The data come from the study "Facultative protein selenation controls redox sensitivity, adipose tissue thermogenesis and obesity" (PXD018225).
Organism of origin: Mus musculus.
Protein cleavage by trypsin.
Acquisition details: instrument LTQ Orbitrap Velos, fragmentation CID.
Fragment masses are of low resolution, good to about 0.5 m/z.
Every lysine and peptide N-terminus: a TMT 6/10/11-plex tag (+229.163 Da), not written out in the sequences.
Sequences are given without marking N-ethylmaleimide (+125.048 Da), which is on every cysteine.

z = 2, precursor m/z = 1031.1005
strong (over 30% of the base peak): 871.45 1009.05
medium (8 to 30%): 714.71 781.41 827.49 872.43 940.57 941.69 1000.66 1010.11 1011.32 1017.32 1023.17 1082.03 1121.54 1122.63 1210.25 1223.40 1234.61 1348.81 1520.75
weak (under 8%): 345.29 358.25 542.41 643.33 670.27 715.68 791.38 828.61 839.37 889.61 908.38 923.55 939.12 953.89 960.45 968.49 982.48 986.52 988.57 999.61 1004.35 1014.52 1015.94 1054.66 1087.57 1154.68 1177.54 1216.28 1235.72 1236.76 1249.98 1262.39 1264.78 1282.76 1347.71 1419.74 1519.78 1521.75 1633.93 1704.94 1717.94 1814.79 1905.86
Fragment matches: b3 at 542.41, b4 at 643.33, b6 at 827.49, y6 at 908.38, b7-NH3 at 923.55, b7 at 940.57, b8 at 1054.66, y8 at 1121.54, y8 iso1 at 1122.63, y9 at 1234.61, y9 iso1 at 1235.72, b10-NH3 at 1264.78, y10 at 1347.71, y12 at 1519.78
Match: QAITALLNVQSGMEK, probability 0.90
Molecular formula: C84[13C]8H159N21[15N]2O27S; Theoretical neutral mass: 2060.1706 Da; Precursor error: +7.7 ppm; Bond coverage: 7 of 14; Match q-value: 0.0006